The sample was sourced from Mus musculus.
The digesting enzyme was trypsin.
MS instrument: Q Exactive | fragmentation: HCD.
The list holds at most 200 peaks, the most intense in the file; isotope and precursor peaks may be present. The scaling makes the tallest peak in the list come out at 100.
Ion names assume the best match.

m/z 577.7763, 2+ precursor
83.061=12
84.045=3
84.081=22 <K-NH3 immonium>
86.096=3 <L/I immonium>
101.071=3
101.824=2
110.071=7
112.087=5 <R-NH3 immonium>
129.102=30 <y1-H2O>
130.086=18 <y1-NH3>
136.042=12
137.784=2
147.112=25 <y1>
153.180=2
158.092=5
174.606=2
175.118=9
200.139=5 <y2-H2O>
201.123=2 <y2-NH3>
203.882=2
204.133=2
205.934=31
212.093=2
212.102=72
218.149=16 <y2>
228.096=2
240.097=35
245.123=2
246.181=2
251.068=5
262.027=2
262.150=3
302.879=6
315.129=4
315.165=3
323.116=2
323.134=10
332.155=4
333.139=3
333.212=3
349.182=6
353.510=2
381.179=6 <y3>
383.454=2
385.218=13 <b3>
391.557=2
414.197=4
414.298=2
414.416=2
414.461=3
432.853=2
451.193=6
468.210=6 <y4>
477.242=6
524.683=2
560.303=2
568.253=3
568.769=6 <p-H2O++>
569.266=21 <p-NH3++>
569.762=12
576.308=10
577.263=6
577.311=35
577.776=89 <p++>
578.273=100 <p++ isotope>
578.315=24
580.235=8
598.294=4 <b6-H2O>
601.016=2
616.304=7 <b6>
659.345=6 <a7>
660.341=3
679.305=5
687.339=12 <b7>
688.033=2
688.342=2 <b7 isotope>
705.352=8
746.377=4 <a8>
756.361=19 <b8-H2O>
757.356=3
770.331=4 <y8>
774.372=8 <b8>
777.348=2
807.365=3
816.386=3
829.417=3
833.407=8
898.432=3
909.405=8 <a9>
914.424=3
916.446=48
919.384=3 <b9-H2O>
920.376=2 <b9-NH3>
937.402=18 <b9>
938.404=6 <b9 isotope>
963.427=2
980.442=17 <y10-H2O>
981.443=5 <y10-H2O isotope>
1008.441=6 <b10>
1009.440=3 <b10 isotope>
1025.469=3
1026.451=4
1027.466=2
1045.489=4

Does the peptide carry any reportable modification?
Yes. The peptide carries the following: dioxidation on M9.

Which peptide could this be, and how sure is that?
1. RLDSGSASM(+31.99)AK - 90%

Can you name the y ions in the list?
y1, y2, y3, y4 and y8.